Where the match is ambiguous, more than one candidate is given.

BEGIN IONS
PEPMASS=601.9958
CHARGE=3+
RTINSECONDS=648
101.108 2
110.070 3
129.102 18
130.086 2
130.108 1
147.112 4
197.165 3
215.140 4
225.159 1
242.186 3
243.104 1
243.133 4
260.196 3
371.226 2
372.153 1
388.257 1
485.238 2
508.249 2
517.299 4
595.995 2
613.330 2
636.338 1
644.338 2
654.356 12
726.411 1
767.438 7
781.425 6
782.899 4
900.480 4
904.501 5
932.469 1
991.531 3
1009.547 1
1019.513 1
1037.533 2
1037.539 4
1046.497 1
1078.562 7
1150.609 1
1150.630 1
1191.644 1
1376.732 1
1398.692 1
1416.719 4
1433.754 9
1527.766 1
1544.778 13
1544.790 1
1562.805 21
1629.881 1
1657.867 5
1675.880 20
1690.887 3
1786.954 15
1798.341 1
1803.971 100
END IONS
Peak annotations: y1 = 147.112 | y2 = 260.196 | y3 = 388.257 | y4 = 517.299 | y5 = 654.356 | y6 = 767.438 | y7 = 904.501 | y8 = 991.531 | y9 = 1078.562 | y10 = 1191.644 | y12 = 1376.732 | y13 = 1433.754 | y14 = 1562.805 | y15 = 1675.880 | b2 = 242.186 | b3 = 371.226 | b6 = 613.330 | b7 = 726.411 | b9 = 900.480 | b10 = 1037.539 | b11 = 1150.630 | b12^2 = 644.338 | b13 = 1416.719 | b14 = 1544.778 | b15 = 1657.867 | y1-H2O = 129.102 | y1-NH3 = 130.086 | y5-H2O = 636.338 | b2-NH3 = 225.159 | b10-H2O = 1019.513 | b13-H2O = 1398.692 | b14-NH3 = 1527.766 | a1 = 101.108 | a10 = 1009.547 | parent-H2O^3 = 595.995 | parent = 1803.971 | int(LE-CO) = 215.140 | int(LE) = 243.133 | int(EGGQ) = 372.153 | int(IHEQ) = 508.249 | imm H = 110.070
Rank 1: KLEGGQISSHIHEQLK [0.99]
PTMs: none; Chemical formula: C78H130N24O25; Theoretical neutral mass: 1802.9639 Da; Mass error: +0.9 ppm; Intensity explained: 87%; Stretches of unproven order: G5-Q6

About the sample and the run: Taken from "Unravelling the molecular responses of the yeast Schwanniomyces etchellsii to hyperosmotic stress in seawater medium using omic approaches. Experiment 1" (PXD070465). Sample conditions: organism: Schwanniomyces etchellsii; strain: CECT 11406; material: yeast cells. Protease for the digest: trypsin. Analysis was carried out on TripleTOF 6600+.